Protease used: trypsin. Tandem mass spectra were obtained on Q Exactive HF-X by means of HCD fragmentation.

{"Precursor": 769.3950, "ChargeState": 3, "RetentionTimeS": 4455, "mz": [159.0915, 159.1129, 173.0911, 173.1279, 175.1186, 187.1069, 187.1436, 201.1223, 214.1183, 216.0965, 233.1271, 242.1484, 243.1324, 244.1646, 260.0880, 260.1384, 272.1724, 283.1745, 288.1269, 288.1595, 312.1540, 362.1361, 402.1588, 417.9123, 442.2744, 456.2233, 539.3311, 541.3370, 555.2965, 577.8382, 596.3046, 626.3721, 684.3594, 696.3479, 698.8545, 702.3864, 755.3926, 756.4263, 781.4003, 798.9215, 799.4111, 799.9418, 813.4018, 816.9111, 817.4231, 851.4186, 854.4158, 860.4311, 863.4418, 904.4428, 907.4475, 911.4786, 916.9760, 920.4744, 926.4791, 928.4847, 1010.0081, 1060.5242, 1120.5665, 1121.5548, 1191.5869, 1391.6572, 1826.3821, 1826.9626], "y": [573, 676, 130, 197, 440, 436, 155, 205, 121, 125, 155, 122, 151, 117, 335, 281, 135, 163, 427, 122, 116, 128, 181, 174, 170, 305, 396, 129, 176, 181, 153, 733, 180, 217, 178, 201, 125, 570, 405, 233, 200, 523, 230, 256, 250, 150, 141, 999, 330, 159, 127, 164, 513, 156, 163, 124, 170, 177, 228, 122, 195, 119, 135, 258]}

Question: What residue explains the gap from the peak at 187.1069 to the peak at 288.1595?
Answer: A difference of 101.0526 is observed; it matches threonine (T), residue mass 101.0477.

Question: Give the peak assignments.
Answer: 175.1186: y1 +R; 684.3594: y6; 813.4018: y7 +E; 926.4791: y8 +L; 1120.5665: y10 +GH; 1191.5869: y11 +A; 596.3046: y11++; 1391.6572: y13 +AE; 696.3479: y13++; 781.4003: y15++ +GL; 816.9111: y16++ +A; 860.4311: y17++ +S; 916.9760: y18++ +I; 1010.0081: y19++ +W; 1060.5242: y20++ +T; 187.1069: b2 +SV; 288.1595: b3 +T; 851.4186: y17-H2O++; 456.2233: b4-H2O; 159.1129: a2; 173.1279: internal VT-CO; 201.1223: internal VT; 216.0965: internal SAG; 242.1484: internal AGL; 243.1324: internal LE; 159.0915: imm. W

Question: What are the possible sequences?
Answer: SVTWISAGLAEAGHLEGHCLVR (confident)

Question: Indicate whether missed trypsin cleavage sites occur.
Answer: Count: 0.

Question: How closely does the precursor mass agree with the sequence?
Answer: Calculated m/z 769.3952 implies an error of -0.2 ppm.

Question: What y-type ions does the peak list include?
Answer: y1, y6, y7, y8, y10, y11, y13, y15, y16, y17, y18, y19 and y20.

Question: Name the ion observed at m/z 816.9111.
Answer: At m/z 816.9111 the ion is y16++, which denotes the last 16 residues (AGLAEAGHLEGHCLVR), charge 2+.